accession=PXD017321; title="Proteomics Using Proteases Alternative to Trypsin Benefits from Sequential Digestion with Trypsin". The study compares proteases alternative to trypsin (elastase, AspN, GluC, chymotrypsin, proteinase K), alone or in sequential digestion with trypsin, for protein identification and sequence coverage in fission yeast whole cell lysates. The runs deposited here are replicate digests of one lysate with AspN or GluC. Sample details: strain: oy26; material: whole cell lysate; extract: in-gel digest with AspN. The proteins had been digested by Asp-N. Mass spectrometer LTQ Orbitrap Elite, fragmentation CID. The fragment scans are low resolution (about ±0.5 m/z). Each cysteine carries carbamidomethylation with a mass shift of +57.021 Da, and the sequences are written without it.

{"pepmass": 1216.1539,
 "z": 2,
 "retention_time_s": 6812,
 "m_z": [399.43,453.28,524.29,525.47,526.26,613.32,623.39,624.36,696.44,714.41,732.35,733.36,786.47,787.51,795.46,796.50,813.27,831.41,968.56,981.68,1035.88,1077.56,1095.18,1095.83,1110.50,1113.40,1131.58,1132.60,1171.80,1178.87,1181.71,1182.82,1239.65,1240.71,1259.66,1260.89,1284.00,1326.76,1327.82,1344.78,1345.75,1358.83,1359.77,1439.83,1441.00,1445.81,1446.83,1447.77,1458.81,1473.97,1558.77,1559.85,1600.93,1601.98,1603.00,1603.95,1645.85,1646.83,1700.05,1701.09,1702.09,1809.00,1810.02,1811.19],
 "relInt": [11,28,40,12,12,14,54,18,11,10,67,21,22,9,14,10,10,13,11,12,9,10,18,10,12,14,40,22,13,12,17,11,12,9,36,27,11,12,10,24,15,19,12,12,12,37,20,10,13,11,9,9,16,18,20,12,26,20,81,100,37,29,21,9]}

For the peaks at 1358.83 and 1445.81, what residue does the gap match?
The distance between the peaks is 86.98, which fits the residue mass of serine (S), 87.03.

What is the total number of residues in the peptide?
Residues: 23.

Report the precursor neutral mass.
Using (m/z − 1.00728) × 2, the mass is 2430.293 Da.

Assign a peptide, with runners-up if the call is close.
[+42.0106]-SLPIAVYSLSVKGKDVPAVEEST 99%

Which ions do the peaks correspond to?
b4 = 453.28; b5 = 524.29; b5 13C = 525.47; b6 = 623.39; b6 13C = 624.36; y7-H2O or y14-H2O^2 = 714.41; y7 = 732.35; y7 13C = 733.36; b7 = 786.47; b7 13C = 787.51; y8 = 831.41; b9-H2O = 968.56; y21^2 = 1095.18; y11 = 1131.58; y11 13C = 1132.60; y12 = 1259.66; y13 = 1358.83; y13 13C = 1359.77; y14 = 1445.81; y14 13C = 1446.83; y15 = 1558.77; y15 13C = 1559.85; b15 = 1600.93; b15 13C = 1601.98; y16 = 1645.85; y16 13C = 1646.83; b16 = 1700.05; b16 13C = 1701.09; y17 = 1809.00; y17 13C = 1810.02

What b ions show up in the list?
b4, b5, b6, b7, b15 and b16.

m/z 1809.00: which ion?
m/z 1809.00 is assigned as y17, that is, the last 17 residues (YSLSVKGKDVPAVEEST), charge 1+.